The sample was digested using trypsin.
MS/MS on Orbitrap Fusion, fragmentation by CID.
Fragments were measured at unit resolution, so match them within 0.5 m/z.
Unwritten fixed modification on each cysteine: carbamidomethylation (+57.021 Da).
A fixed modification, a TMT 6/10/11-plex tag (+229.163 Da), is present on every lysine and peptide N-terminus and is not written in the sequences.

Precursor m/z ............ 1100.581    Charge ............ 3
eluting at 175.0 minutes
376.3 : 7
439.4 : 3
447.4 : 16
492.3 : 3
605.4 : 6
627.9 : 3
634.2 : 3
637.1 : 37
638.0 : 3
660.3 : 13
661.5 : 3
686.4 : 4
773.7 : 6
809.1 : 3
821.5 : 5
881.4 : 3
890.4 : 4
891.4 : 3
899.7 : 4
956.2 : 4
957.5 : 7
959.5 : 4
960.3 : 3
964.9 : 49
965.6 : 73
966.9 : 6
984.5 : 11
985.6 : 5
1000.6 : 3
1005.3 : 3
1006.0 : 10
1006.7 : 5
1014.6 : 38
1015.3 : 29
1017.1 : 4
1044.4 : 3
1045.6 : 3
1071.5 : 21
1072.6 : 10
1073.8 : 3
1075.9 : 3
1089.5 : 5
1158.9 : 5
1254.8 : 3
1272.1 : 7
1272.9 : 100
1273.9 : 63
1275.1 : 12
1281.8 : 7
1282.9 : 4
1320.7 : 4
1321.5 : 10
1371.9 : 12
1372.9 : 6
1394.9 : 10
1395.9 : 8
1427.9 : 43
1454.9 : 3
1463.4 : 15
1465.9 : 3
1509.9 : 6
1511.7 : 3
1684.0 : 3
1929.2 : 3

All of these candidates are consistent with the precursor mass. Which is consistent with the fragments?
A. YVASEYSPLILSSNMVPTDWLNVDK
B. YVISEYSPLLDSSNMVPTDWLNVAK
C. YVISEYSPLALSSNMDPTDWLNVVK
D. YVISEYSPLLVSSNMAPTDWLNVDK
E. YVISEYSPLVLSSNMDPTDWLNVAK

B (YVISEYSPLLDSSNMVPTDWLNVAK). Count the b and y ions that match: 4 for A, 21 for B, 10 for C, 9 for D and 15 for E.

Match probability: 99%
Fragment assignments:
- y(1), 376.3
- y(2), 447.4
- y(4), 660.3
- y(5), 773.7
- y(6), 959.5
- y(9), 1272.9
- y(9)++, 637.1
- y(10), 1371.9
- y(12)++, 809.1
- y(19)++, 1158.9
- b(2), 492.3
- b(3), 605.4
- b(5), 821.5
- b(6), 984.5
- b(7), 1071.5
- b(9), 1281.8
- b(10), 1394.9
- b(11), 1509.9
- b(13), 1684.0
- b(14)++, 899.7
- b(15)++, 964.9
- b(16)++, 1014.6
- b(21)++, 1320.7
- y(9)-H2O, 1254.8
- b(15)-H2O++, 956.2
- b(16)-H2O++ or b(16)-NH3++, 1006.0
- y(4) iso1, 661.5
- y(6) iso1, 960.3
- b(6) iso1, 985.6
- b(7) iso1, 1072.6
- y(9) iso1, 1273.9
- b(9) iso1, 1282.9
- y(10) iso1, 1372.9
- b(10) iso1, 1395.9